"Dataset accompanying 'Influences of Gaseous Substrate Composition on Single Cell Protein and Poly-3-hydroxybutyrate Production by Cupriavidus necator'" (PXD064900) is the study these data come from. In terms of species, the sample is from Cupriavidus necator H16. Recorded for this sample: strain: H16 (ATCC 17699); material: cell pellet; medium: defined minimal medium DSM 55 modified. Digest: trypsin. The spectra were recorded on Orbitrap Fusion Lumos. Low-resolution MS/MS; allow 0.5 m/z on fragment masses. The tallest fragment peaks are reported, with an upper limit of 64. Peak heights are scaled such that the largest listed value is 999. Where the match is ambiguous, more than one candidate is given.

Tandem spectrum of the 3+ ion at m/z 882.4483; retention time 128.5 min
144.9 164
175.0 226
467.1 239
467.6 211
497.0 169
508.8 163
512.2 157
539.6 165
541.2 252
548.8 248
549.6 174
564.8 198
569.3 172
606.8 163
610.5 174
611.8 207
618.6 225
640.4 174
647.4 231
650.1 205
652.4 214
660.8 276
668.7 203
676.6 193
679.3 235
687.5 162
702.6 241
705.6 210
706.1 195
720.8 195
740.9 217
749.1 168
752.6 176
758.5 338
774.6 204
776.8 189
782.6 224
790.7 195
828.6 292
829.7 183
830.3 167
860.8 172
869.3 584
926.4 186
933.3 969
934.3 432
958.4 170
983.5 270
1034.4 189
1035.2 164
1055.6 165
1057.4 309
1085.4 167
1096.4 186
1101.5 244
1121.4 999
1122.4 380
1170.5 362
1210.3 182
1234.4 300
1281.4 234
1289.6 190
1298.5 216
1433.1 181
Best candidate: SDIPQVM(+15.99)NGLGVAIISTPQGLM(+15.99)TDR (very likely, 90%)
PTMs: oxidation on M7 and oxidation on M22; Elemental formula: C111H189N31O39S2; Mass error: +1.1 ppm; Bond coverage: 8 of 24; Source protein: Small ribosomal subunit protein uS8 (rpsH, Q0K633); Protein's organism: Cupriavidus necator; Stretches of unproven order: S1-Q5, V6-G9, L10-A13, P18-D24
Ions assigned: 175.0 is y1; 933.3 is y8; 467.1 is y8 2+; 1034.4 is y9; 1121.4 is y10; 1234.4 is y11; 541.2 is b5; 958.4 is b9; 1298.5 is b13; 934.3 is y8 isotope; 1122.4 is y10 isotope